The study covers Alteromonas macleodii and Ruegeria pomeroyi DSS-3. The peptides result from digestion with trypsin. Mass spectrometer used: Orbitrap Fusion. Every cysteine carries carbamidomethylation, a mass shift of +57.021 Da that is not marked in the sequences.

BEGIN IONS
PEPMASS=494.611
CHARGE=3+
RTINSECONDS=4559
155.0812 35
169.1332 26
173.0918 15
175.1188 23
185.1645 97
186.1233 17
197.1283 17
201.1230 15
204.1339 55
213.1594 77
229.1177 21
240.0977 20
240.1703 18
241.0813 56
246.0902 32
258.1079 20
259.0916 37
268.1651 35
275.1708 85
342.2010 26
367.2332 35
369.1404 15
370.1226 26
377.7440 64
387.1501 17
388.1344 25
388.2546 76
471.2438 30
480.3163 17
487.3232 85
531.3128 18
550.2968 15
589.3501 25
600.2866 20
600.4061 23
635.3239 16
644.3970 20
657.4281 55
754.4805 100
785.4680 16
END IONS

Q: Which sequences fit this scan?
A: IVEEEQPGIVLAGK (high, 99%)

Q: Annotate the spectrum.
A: 155.0812 internal-PG, 185.1645 a(2)+, 186.1233 y(2)-H2O+, 201.1230 internal-VE-CO, 204.1339 y(2)+, 213.1594 b(2)+, 229.1177 internal-VE, 240.0977 internal-EQ-H2O, 241.0813 internal-EE-H2O, 258.1079 internal-EQ, 259.0916 internal-EE, 268.1651 internal-PGI, 275.1708 y(3)+, 342.2010 b(3)+, 367.2332 internal-PGIV, 369.1404 internal-EEQ-H2O, 370.1226 internal-EEE-H2O, 377.7440 y(8)++, 387.1501 internal-EEQ, 388.1344 internal-EEE, 388.2546 y(4)+, 471.2438 b(4)+, 480.3163 internal-PGIVL, 487.3232 y(5)+, 600.2866 b(5)+, 600.4061 y(6)+, 657.4281 y(7)+, 754.4805 y(8)+

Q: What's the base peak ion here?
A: m/z 754.4805 is due to y(8)+, that is, the last 8 residues (PGIVLAGK), charge 1+.

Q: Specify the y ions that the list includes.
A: y2, y3, y4, y5, y6, y7 and y8.

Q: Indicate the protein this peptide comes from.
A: Electron transfer flavoprotein subunit beta (etfB, Q5LVI1, Ruegeria pomeroyi), residues 108 to 121.